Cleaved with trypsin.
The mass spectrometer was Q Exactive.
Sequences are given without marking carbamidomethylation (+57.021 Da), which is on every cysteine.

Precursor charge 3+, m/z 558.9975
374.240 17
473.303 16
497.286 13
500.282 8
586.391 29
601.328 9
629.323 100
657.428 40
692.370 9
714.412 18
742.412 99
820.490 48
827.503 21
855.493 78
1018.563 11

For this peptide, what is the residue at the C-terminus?
K = lysine.

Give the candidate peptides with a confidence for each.
#1 RTLEEILYALVVQK (99%)

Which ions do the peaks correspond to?
y3 374.240, y4 473.303, b4 500.282, y5 586.391, a5 601.328, b5 629.323, y6 657.428, a6 714.412, b6 742.412, y7 820.490, a7 827.503, b7 855.493, b8 1018.563